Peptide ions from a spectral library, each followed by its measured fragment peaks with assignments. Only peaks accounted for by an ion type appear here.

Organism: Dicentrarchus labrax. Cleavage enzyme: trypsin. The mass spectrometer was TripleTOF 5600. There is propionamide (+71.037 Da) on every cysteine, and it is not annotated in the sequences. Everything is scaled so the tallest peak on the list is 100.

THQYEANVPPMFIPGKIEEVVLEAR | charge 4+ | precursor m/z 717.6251
239.111 | 13 b2
246.156 | 29 y2
283.173 | 13 int(PGK)
367.169 | 13 b3
375.197 | 9 y3
473.220 | 22 int(PPMF)
488.275 | 15 y4
530.231 | 10 b4
659.282 | 18 b5
670.388 | 19 y12^2+
686.416 | 17 y6
730.313 | 22 b6
800.450 | 10 y14^2+
815.463 | 25 y7
844.359 | 74 b7
915.433 | 13 a8
925.422 | 11 b8-H2O
926.401 | 15 b8-NH3
943.424 | 100 b8
1057.579 | 18 y9
1339.752 | 69 y12
1827.985 | 22 y16
1925.064 | 72 y17
Match confidence: 99%

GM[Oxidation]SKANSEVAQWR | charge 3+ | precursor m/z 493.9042
205.066 | 3 b2
280.656 | 3 y4^2+
292.099 | 4 b3
330.190 | 6 y5^2+
344.165 | 4 y2-NH3
361.196 | 13 y2
402.179 | 6 b4-H2O
489.258 | 37 y3
560.294 | 100 y4
605.273 | 10 b6
659.358 | 91 y5
692.306 | 14 b7
788.409 | 9 y6
803.328 | 4 b8-H2O
804.331 | 6 b8-NH3
821.347 | 32 b8
857.417 | 5 y7-H2O
903.391 | 3 b9-NH3
920.423 | 10 b9
1060.498 | 3 y9
1275.648 | 7 y11
Match confidence: 99%